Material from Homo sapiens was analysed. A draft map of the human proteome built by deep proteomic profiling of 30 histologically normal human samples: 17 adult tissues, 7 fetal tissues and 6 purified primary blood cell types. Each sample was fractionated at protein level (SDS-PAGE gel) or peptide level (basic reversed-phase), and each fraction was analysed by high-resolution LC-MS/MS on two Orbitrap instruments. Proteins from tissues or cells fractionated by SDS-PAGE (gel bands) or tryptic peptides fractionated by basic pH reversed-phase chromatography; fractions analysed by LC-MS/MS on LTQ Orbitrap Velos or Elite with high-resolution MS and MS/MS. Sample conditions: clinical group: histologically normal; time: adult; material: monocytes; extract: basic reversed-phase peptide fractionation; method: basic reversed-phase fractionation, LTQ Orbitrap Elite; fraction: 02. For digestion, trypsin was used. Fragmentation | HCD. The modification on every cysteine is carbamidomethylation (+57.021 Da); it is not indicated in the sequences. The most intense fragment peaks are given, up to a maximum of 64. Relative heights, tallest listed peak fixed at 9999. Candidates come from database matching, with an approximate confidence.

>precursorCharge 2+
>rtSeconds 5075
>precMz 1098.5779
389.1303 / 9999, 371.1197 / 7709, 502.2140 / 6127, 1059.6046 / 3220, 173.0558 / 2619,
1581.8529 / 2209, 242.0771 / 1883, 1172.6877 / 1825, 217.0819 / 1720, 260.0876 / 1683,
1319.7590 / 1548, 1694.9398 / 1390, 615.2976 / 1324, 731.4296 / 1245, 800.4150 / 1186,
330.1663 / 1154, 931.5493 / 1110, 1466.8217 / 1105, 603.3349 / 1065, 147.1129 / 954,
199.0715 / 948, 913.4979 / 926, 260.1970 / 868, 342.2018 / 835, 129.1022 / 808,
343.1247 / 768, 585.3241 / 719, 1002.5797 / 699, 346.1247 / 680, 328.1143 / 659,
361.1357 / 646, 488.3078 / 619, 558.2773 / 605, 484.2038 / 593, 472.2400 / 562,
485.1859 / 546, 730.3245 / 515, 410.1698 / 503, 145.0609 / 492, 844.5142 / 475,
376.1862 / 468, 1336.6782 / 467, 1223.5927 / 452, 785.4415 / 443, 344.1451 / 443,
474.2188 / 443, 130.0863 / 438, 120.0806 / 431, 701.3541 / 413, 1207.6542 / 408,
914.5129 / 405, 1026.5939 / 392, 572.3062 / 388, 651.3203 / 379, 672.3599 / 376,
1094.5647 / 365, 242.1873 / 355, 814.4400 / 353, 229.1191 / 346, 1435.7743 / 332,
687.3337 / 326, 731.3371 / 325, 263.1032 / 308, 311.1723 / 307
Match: [Carbamyl]-ESEIIDFFLGASLKDEVLK, 99%
Modifications: carbamylation on the N-terminus | Formula: C100H158N22O33 | Precursor mass error: +2.3 ppm | Intensity explained: 85% | Backbone bonds with an ion: 17 of 18 | From protein: Small ribosomal subunit protein uS5 (RPS2, P15880) | Protein positions: 90-108 | Organism: Homo sapiens | Measured neutral mass: 2195.141 Da
Ion assignments:
  120.0806 immonium F
  129.1022 y1-H2O
  130.0863 y1-NH3
  145.0609 a1
  147.1129 y1
  173.0558 b1
  199.0715 int(SE-H2O)
  217.0819 int(SE)
  229.1191 int(ID)
  242.0771 b2-H2O
  242.1873 y2-H2O
  260.0876 b2
  260.1970 y2
  263.1032 int(DF)
  330.1663 int(SEI)
  342.2018 int(IID)
  344.1451 int(DEV)
  361.1357 a3
  371.1197 b3-H2O
  376.1862 int(IDF)
  389.1303 b3
  410.1698 int(DFF)
  472.2400 int(KDEV)
  474.2188 a4
  484.2038 b4-H2O
  488.3078 y4
  502.2140 b4
  585.3241 y5-H2O
  603.3349 y5
  615.2976 b5
  730.3245 b6
  731.4296 y6
  844.5142 y7
  914.5129 y8-NH3
  931.5493 y8
  1002.5797 y9
  1059.6046 y10
  1172.6877 y11
  1319.7590 y12
  1466.8217 y13
  1581.8529 y14
  1694.9398 y15